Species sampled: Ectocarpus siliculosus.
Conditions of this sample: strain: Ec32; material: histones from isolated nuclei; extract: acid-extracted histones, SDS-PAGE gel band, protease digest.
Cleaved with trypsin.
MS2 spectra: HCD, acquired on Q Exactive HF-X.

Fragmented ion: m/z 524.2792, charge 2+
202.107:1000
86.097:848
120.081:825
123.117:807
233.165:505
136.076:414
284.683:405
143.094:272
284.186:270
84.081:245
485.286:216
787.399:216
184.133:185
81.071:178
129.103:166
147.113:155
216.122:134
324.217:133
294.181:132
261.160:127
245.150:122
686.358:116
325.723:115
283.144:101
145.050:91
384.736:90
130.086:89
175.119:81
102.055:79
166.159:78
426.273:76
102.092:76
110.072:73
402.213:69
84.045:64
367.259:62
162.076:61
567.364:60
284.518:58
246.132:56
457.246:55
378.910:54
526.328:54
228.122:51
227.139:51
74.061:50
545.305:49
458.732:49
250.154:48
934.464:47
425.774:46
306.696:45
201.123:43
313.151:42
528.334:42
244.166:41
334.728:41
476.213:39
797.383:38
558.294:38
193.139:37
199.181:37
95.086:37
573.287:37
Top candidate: LFTGATYFK [probable, 95%]
Elemental formula: C52H74N10O13
Theoretical neutral mass: 1046.5437 Da
Mass error: +0.2 ppm
From protein: Cytochrome c peroxidase, mitochondrial (Esi_0009_0009, D8LTK5)
Residues: 271-279
Organism: Ectocarpus siliculosus
Observed mass: 1046.544 Da
Specificity: one end was not made by the enzyme
Annotated peaks:
202.107:1000 = none
86.097:848 = L/I immonium
120.081:825 = F immonium
123.117:807 = none
233.165:505 = a2
136.076:414 = Y immonium
284.683:405 = none
143.094:272 = none
284.186:270 = none
84.081:245 = K-NH3 immonium
485.286:216 = none
787.399:216 = y7
184.133:185 = none
81.071:178 = none
129.103:166 = y1-H2O
147.113:155 = y1
216.122:134 = none
324.217:133 = none
294.181:132 = y2
261.160:127 = b2
245.150:122 = none
686.358:116 = none
325.723:115 = none
283.144:101 = none
145.050:91 = none
384.736:90 = none
130.086:89 = y1-NH3
175.119:81 = none
102.055:79 = none
166.159:78 = none
426.273:76 = none
102.092:76 = none
110.072:73 = none
402.213:69 = none
84.045:64 = none
367.259:62 = none
162.076:61 = none
567.364:60 = none
284.518:58 = none
246.132:56 = none
457.246:55 = y3
378.910:54 = none
526.328:54 = none
228.122:51 = none
227.139:51 = none
74.061:50 = T immonium
545.305:49 = none
458.732:49 = y8-H2O²⁺
250.154:48 = none
934.464:47 = y8
425.774:46 = none
306.696:45 = none
201.123:43 = none
313.151:42 = none
528.334:42 = none
244.166:41 = none
334.728:41 = none
476.213:39 = none
797.383:38 = none
558.294:38 = y4
193.139:37 = none
199.181:37 = none
95.086:37 = none
573.287:37 = none